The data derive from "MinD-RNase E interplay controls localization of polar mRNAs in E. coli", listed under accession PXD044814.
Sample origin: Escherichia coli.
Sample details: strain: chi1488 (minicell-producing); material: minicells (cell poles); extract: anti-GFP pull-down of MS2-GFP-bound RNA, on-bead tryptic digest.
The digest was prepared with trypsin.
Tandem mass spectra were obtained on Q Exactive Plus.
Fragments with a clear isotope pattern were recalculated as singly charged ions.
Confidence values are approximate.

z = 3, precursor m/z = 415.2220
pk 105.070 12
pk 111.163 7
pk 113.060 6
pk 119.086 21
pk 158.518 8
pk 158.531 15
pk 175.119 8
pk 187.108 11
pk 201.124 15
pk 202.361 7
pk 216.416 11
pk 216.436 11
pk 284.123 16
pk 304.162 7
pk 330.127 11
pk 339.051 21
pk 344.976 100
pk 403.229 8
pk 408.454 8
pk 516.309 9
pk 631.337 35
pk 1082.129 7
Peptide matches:
1. VDDLAVDLVER (99%)
Mods: none | Chemical formula: C53H90N14O20 | Share of listed intensity explained: 25% | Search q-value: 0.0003 | Protein: Formate acetyltransferase 1 (pflB, P09373) | Species: Escherichia coli | Neutral mass: 1242.644 Da
Fragment matches: 175.119 -> y1, 187.108 -> a2, 304.162 -> y2, 330.127 -> b3, 403.229 -> y3, 516.309 -> y4, 631.337 -> y5